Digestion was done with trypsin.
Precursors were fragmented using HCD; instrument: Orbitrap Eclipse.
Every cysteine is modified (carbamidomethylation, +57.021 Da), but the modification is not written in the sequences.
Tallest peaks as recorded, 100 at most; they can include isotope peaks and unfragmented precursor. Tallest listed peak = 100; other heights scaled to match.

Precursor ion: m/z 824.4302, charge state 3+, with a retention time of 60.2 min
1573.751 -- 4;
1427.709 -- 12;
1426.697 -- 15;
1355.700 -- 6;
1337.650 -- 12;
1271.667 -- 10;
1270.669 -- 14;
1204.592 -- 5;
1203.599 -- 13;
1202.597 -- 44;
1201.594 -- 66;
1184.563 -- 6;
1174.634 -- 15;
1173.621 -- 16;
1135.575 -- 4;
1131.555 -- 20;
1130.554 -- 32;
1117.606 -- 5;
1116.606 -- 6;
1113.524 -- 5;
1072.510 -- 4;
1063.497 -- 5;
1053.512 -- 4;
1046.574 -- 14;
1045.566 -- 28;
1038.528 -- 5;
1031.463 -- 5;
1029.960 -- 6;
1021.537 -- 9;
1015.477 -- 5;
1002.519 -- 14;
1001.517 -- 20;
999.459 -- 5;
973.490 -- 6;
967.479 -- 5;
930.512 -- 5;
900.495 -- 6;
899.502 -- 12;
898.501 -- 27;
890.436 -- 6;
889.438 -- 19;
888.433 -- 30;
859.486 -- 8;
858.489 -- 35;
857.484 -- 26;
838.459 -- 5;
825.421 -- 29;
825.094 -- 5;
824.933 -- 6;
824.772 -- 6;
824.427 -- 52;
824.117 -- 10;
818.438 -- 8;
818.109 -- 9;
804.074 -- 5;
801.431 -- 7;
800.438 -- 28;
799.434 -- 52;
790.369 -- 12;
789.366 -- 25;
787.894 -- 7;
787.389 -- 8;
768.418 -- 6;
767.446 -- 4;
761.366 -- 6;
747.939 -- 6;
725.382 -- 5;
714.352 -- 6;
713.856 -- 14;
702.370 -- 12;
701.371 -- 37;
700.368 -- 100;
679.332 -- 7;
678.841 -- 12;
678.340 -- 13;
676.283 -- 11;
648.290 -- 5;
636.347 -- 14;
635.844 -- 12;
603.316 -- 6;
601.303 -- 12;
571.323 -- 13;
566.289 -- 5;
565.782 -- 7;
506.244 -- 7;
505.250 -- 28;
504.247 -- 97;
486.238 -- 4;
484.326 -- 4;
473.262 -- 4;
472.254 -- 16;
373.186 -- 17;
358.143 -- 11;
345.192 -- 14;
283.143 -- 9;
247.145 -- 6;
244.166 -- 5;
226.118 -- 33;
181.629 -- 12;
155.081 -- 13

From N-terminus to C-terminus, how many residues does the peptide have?
22 residues.

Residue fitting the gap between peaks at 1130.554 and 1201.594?
They sit 71.040 apart, and that matches alanine (A) (residue mass 71.037).

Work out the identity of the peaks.
y4+ = 504.247, y5+ +V = 603.316, y6+ +P = 700.368, y7+ +V = 799.434, y8+ +V = 898.501, y9+ +F = 1045.566, y10+ +A = 1116.606, y11+ +G = 1173.621, y12+ +P = 1270.669, y12++ = 635.844, b5+ = 676.283, b6+ +I = 789.366, b7+ +V = 888.433, b8+ +I = 1001.517, b9+ +E = 1130.554, b9++ = 565.782, b10+ +A = 1201.594, b10++ = 601.303, b12++ +PG = 678.340, b13+ +A = 1426.697, b13++ = 713.856, b14+ +F = 1573.751, b14++ = 787.389, y4-H2O+ = 486.238, b9-NH3+ = 1113.524, b10-NH3+ = 1184.563, b12-H2O+ = 1337.650, a5+ = 648.290, a6+ = 761.366, precursor+++ = 824.427, int. PG = 155.081, int. APG = 226.118, int. FV = 247.145, int. PME = 358.143, int. PGAF = 373.186, int. PGAFV = 472.254, int. PGAFVV = 571.323, y4+ iso1 = 505.250, y12++ iso1 = 636.347, b12++ iso1 = 678.841, y6+ iso1 = 701.371, y6+ iso2 = 702.370, b13++ iso1 = 714.352, b14++ iso1 = 787.894, b6+ iso1 = 790.369, y7+ iso1 = 800.438, b7+ iso1 = 889.438, b7+ iso2 = 890.436, y8+ iso1 = 899.502, b8+ iso1 = 1002.519, y9+ iso1 = 1046.574, y10+ iso1 = 1117.606, b9+ iso1 = 1131.555, y11+ iso1 = 1174.634, b10+ iso1 = 1202.597, b10+ iso2 = 1203.599, b10+ iso3 = 1204.592, y12+ iso1 = 1271.667, b13+ iso1 = 1427.709

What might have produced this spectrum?
YNFNHIVIEAPGAFVVPVPMEK, 99%

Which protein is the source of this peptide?
Chromatin structure-remodeling complex subunit RSC1 (RSC1, P53236), residues 720 to 741.

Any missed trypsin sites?
Zero.

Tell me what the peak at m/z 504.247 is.
The peak at m/z 504.247 is the ion y4+, which here means the last 4 residues (PMEK), charge 1+.